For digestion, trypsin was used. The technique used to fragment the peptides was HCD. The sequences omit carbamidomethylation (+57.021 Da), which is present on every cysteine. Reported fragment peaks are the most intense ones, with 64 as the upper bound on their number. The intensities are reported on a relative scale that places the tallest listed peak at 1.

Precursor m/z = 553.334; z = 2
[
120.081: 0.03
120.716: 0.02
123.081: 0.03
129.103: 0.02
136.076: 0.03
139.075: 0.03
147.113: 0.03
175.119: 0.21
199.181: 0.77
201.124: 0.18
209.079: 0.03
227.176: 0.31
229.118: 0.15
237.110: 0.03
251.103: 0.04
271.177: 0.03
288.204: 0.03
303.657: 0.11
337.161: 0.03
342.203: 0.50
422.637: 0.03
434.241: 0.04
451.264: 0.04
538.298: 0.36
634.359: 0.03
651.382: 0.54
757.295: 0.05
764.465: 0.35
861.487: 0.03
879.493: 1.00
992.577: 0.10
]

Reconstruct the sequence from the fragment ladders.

A precursor at m/z 553.334 with charge 2+ means a neutral mass of 1104.653 Da.

Beginning at water plus a proton (19.018), read the y ions from the C-terminus:
y1 175.119: +156.101 = R
y2 288.204: +113.085 = L/I
y3 451.264: +163.060 = Y
y4 538.298: +87.034 = S
y5 651.382: +113.084 = L/I
y6 764.465: +113.083 = L/I
y7 879.493: +115.028 = D
y8 992.577: +113.084 = L/I
Gap from the last y ion to MH+: 113.08 = L/I

We read the b series from the N-terminus, starting from a proton (1.007):
b2 227.176: +226.169 = a gap consistent with L/I + L/I
b3 342.203: +115.027 = D

Spectrum assigned to LLDILSYLR (calc. 1104.654 Da). Telling L from I takes more than these masses.

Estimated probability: 0.99
Fragment annotation:
175.119,y1+
288.204,y2+
451.264,y3+
538.298,y4+
651.382,y5+
764.465,y6+
879.493,y7+
992.577,y8+
227.176,b2+
342.203,b3+
271.177,y2-NH3+
434.241,y3-NH3+
634.359,y5-NH3+
861.487,y7-H2O+
199.181,a2+
201.124,int(LS)
229.118,int(LD)
251.103,int(SY)
136.076,imm Y